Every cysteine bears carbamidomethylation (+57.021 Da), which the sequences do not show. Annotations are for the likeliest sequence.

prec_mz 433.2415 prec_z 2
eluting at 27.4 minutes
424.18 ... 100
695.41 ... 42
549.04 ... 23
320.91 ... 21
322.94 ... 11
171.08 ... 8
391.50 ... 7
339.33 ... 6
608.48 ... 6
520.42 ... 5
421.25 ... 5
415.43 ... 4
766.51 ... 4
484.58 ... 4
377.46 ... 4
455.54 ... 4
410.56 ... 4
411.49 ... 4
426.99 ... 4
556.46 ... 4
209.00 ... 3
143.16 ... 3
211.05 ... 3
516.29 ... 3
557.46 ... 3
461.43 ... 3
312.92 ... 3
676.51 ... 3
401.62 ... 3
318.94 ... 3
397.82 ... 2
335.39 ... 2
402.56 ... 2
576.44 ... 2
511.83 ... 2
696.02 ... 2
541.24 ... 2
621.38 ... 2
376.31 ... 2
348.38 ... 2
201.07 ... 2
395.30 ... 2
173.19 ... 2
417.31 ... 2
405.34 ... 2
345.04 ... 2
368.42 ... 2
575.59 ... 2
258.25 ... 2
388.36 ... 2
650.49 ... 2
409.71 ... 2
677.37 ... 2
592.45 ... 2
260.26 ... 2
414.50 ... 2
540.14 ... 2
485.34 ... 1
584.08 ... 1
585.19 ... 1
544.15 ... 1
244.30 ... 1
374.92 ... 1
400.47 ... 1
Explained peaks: {"y4": 461.43, "y5": 608.48, "y6": 695.41, "y7": 766.51, "b2": 171.08, "a2": 143.16, "precursor-H2O++": 424.18}
Match: VASFSNIK (prob. 90%)
Modified residues: none; Molecular formula: C39H64N10O12; Calculated mass: 864.4705 Da; Mass error: -2.4 ppm; Bonds covered: 4 of 7; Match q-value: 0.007; Protein match: Phage cI-like repressor (NWMN_0994, A0A0H3K845); Taxon: Staphylococcus aureus; Order not shown by the fragments: S5-K8

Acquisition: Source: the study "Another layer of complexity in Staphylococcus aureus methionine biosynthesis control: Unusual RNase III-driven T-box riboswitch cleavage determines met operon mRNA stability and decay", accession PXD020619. The sample is from Staphylococcus aureus subsp. aureus str. Newman. Sample conditions: strain: Newman; material: cells; medium: chemically defined medium without methionine; treatment: methionine addition after methionine deprivation; dose: 10 mM methionine; time: 60 min after methionine addition; method: Orbitrap Elite, label-free. The protease here was trypsin. Fragmentation used: CID. Fragment masses are of low resolution, good to about 0.5 m/z.